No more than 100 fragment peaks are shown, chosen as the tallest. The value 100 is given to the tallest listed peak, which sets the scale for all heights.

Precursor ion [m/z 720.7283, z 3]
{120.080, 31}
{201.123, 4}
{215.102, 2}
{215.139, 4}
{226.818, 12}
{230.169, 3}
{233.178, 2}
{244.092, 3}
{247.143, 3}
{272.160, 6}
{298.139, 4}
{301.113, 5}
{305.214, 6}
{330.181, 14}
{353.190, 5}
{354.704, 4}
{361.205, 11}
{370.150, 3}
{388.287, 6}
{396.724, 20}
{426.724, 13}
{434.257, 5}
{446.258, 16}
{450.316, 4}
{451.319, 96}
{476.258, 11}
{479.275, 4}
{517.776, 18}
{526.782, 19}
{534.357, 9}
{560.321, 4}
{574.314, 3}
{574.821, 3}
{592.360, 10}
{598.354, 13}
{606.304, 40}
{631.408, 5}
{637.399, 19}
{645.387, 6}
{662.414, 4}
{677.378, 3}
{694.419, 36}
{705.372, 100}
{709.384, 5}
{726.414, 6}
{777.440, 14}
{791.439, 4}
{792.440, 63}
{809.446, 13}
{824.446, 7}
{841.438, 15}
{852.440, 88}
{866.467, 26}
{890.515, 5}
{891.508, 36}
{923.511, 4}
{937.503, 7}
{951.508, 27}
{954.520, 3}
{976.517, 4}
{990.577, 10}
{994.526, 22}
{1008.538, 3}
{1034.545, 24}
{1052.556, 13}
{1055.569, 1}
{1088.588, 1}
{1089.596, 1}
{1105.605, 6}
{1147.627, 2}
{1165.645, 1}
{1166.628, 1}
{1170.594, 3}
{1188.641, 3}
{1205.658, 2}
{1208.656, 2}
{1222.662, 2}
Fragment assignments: y1 +K[+304.2071] (451.319), y2 +M[+15.9949] (598.354), y3 +Q (726.414), y4 +D (841.438), y5 +L (954.520), y6 +T (1055.569), y7 +D (1170.594), b2 +[+304.2071]-SS (479.275), b3 +L (592.360), b5 +EA (792.440), b6 +V (891.508), b7 +V (990.577), b8 +D (1105.605), y2-CH4SO (534.357), y3-CH4SO (662.414), y3-NH3 (709.384), y4-CH4SO (777.440), y5-NH3 (937.503), y8-CH4SO (1205.658), b9-H2O (1188.641), tag ion (305.214)
Top hit: [+304.2071]-SSLEAVVDTLDQM[+15.9949]K[+304.2071] (confidence 0.99)
PTMs: a TMTpro tag on the N-terminus, oxidation on M13 and a TMTpro tag on K14 | Bond coverage: 11 of 13 | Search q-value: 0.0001 | Observed mass: 2159.163 Da
Further peaks fit a co-eluting peptide: [+304.2071]-EGDVFVTLGAGDGWK[+304.2071]/3 at m/z 720.39, with b3 (606.304), y2 (637.399), y3 (694.419), b4 (705.372), y4 (809.446), b5 (852.440), y5 (866.467), b6 (951.508), y7 (994.526), b7 (1052.556), b8 (1165.645), y9 (1208.656), b9 (1222.662)

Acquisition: Peptides were generated by digestion with trypsin. Spectra were acquired on Orbitrap Fusion Lumos.